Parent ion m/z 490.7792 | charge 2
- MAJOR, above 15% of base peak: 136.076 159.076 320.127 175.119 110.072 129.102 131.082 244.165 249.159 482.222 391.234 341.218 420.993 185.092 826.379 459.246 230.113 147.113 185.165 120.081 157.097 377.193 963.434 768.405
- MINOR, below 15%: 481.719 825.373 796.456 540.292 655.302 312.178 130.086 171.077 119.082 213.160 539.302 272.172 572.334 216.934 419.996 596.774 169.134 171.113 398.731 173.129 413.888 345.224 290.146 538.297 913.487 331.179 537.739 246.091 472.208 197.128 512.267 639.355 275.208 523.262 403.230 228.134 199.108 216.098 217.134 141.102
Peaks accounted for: 175.119 is y1+, 290.146 is y2+, 403.230 is y3+, 540.292 is y4+, 639.355 is y5+, 768.405 is y6+, 213.160 is b2+, 523.262 is y4-NH3+, 185.165 is a2+, 110.072 is imm. H
Possible sequences:
1. VLEVHIDR - 99%
PTMs: none; Formula: C43H73N13O13; Precursor mass error: -1.3 ppm; Cleavages seen: 6 of 7; Species: Phaffia rhodozyma; Observed mass: 979.544 Da; Order not fixed by the main ion series: V1-L2

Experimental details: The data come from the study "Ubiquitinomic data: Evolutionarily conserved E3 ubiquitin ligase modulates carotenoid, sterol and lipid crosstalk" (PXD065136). The sample comes from Phaffia rhodozyma. Sample conditions: strain: CBS 6938; material: cells; time: 12 h culture; extract: K-ε-GG ubiquitin remnant peptide enrichment. Enzyme: trypsin. Spectra were acquired by HCD fragmentation; the instrument was Q Exactive HF-X.